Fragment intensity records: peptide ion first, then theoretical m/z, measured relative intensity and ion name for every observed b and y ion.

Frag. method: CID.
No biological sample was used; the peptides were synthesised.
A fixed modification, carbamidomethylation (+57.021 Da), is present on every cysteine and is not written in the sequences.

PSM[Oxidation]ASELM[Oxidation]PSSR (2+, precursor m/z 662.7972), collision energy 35
262.151 <5> y2; 332.127 <8> b3
349.183 <8> y3; 403.165 <19> b4
418.203 <3> y7²⁺; 446.236 <100> y4
490.197 <9> b5; 497.237 <13> y9²⁺
570.755 <20> y10²⁺; 593.271 <36> y5
614.271 <19> y11²⁺; 706.355 <36> y6
732.323 <14> b7; 835.398 <23> y7
879.359 <35> b8; 922.430 <33> y8
976.411 <6> b9; 993.467 <18> y9
1140.502 <9> y10; 1150.475 <20> b11

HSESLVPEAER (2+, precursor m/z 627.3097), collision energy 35
175.119 <1> y1; 225.098 <19> b2
301.151 <1> y5²⁺; 304.162 <1> y2
327.166 <1> b6²⁺; 354.141 <7> b3
375.199 <13> y3; 407.227 <1> y7²⁺
440.214 <1> b8²⁺; 441.173 <5> b4
450.743 <1> y8²⁺; 475.733 <1> b9²⁺
504.241 <1> y4; 515.264 <1> y9²⁺
540.254 <1> b10²⁺; 554.257 <16> b5
558.780 <1> y10²⁺; 601.294 <100> y5
653.325 <48> b6; 700.362 <37> y6
750.378 <1> b7; 813.446 <15> y7
879.421 <6> b8; 900.479 <37> y8
950.458 <1> b9; 1029.521 <57> y9
1079.500 <4> b10; 1116.553 <40> y10

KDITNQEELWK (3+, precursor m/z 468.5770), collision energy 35
147.113 <12> y1; 167.100 <1> y2²⁺
179.110 <1> b3²⁺; 223.642 <2> y3²⁺
229.634 <3> b4²⁺; 244.129 <4> b2
286.656 <6> b5²⁺; 288.163 <5> y4²⁺
333.192 <32> y2; 350.685 <71> b6²⁺
352.684 <5> y5²⁺; 357.213 <30> b3
415.206 <82> b7²⁺; 416.714 <51> y6²⁺
446.276 <47> y3; 458.261 <35> b4
473.735 <3> y7²⁺; 479.727 <11> b8²⁺
524.259 <7> y8²⁺; 536.269 <17> b9²⁺
572.304 <27> b5; 575.319 <100> y4
629.309 <49> b10²⁺; 638.314 <3> y10²⁺
700.362 <12> b6; 704.361 <82> y5
829.405 <3> b7; 832.420 <10> y6
946.463 <1> y7; 958.448 <2> b8
1047.510 <1> y8; 1071.532 <3> b9